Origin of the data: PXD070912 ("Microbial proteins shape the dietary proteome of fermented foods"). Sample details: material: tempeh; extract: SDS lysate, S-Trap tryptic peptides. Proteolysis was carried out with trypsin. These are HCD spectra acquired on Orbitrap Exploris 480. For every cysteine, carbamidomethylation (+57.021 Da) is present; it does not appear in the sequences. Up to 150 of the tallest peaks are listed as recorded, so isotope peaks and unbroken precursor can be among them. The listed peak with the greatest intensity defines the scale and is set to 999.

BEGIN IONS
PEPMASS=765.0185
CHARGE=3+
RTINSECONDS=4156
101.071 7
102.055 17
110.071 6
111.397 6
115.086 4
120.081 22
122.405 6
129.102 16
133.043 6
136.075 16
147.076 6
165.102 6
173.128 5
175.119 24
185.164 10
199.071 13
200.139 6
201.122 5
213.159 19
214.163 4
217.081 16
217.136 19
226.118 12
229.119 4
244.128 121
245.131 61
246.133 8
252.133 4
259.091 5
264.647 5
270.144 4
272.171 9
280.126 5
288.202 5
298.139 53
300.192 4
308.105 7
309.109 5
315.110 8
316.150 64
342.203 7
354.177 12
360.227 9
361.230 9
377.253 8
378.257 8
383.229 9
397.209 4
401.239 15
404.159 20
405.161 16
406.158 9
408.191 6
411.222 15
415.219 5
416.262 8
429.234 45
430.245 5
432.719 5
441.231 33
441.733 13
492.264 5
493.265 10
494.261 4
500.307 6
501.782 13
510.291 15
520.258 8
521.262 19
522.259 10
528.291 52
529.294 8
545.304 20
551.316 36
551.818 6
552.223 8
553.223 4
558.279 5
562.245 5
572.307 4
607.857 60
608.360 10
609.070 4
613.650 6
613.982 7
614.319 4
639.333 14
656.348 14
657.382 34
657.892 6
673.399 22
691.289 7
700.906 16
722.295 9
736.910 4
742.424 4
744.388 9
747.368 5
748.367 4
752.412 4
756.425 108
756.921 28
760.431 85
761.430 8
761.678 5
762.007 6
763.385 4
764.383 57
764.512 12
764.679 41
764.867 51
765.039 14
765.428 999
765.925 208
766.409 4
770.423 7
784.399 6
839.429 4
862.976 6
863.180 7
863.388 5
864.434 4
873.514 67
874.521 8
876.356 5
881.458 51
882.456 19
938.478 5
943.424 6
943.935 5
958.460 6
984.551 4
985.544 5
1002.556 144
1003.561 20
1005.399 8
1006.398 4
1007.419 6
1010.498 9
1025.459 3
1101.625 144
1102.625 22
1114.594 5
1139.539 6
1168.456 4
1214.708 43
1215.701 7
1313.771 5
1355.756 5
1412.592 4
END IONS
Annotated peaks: 101.071 = imm. Q, 102.055 = imm. E, 120.081 = imm. F, 133.043 = imm. C(cam), 136.075 = imm. Y, 175.119 = y1+, 217.136 = a2+, 264.647 = y4++, 408.191 = b3+, 432.719 = y7-NH3++, 441.231 = y7++, 441.733 = y7++ 13C, 528.291 = y4+, 529.294 = y4+ 13C, 656.348 = y5+, 722.295 = b6+, 784.399 = y6+, 864.434 = y7-NH3+, 881.458 = y7+, 882.456 = y7+ 13C, 943.424 = y16++, 1007.419 = b9+, 1010.498 = y8+, 1139.539 = y9+, 1412.592 = b12+
Best hit: MIYPGCPSTFEEPQQPQQR
Confidence in the match: 99%
Calculated mass: 2292.0303 Da
Error: +1.5 ppm
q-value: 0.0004
Neutral mass: 2292.034 Da
Termini: one end was not made by the enzyme
Stretches of unproven order: M1-Y3, P4-C6, P7-T9, P16-Q18